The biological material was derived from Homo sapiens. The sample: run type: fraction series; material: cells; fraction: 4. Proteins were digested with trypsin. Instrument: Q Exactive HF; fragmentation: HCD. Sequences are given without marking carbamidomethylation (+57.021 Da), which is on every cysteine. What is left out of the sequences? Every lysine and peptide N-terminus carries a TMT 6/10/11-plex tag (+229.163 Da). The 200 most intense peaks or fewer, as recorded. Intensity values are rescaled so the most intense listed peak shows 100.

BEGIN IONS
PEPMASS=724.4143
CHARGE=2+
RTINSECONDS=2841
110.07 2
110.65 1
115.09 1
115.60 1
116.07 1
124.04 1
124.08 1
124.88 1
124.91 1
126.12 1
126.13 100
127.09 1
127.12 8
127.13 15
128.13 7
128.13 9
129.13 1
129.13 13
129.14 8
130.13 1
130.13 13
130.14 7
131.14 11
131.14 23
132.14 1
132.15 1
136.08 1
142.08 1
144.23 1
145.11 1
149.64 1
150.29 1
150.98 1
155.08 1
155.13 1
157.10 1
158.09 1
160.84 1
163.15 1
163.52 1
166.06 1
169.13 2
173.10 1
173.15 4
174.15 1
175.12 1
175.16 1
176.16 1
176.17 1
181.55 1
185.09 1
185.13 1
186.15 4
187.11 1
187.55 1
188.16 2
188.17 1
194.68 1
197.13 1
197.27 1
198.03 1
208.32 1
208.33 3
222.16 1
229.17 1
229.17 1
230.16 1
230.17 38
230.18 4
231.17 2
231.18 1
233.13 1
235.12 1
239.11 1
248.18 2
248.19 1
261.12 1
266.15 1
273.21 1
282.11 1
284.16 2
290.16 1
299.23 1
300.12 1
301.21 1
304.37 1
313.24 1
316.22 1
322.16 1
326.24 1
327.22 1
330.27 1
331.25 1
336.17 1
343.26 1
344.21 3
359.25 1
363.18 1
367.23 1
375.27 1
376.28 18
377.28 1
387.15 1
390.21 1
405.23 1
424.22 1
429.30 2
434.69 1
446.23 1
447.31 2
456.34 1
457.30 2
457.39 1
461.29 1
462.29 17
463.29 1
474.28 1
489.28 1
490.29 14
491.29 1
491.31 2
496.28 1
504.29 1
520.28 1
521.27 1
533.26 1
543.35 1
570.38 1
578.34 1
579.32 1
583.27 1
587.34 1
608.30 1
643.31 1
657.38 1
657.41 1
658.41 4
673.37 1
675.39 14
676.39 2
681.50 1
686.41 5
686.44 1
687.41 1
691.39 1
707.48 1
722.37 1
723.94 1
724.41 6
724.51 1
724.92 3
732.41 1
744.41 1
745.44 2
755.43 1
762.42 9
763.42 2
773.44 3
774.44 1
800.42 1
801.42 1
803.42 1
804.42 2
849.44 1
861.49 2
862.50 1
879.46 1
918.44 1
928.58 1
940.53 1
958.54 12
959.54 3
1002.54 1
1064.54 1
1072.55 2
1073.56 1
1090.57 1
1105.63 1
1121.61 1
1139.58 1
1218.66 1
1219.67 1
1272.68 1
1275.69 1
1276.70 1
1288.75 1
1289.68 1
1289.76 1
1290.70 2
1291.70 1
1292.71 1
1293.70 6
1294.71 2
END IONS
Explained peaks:
ion	m/z
reporter ion	126.12
reporter ion	126.13
reporter ion	127.12
reporter ion	127.13
reporter ion	128.13
reporter ion	128.13
reporter ion	129.13
reporter ion	129.13
reporter ion	129.14
reporter ion	130.13
reporter ion	130.13
reporter ion	130.14
reporter ion	131.14
reporter ion	131.14
reporter ion 13C	132.14
reporter ion 13C	132.15
imm(Y)	136.08
SP-CO internal	157.10
PV-CO internal	169.13
SP internal	185.09
VS internal	187.11
PV internal	197.13
tag ion	230.17
tag ion 13C	231.17
YP-CO internal	233.13
YP internal	261.12
PVS-H2O internal	266.15
PSD-H2O internal	282.11
PVS internal	284.16
a1	299.23
PSD internal	300.12
b1	327.22
y1-NH3	359.25
y1	376.28
y1 13C	377.28
SPSD internal	387.15
a2	462.29
a2 13C	463.29
y2-NH3	474.28
b2	490.29
b2 13C	491.29
y2	491.31
y3	578.34
PVSPSD internal	583.27
b3	587.34
y4-H2O	657.38
a4	658.41
y4	675.39
y4 13C	676.39
b4	686.41
b4 13C	687.41
precursor^2	724.41
precursor^2 13C	724.92
y5-H2O	744.41
a5	745.44
b5-H2O	755.43
y5	762.42
y5 13C	763.42
b5	773.44
b5 13C	774.44
y6	861.49
y6 13C	862.50
y7-H2O	940.53
y7	958.54
y7 13C	959.54
b8	1072.55
b8 13C	1073.56
y8	1121.61
Peptide candidates:
1. PYPVSPSDK: 99%
Modifications: only the fixed ones
Elemental formula: C61[13C]8H108N12[15N]2O19
Monoisotopic mass: 1446.8124 Da
Bond coverage: 8 of 8
Protein match: Isoleucine--tRNA ligase, cytoplasmic (IARS1, P41252)
Location: 1043-1051
Organism: Homo sapiens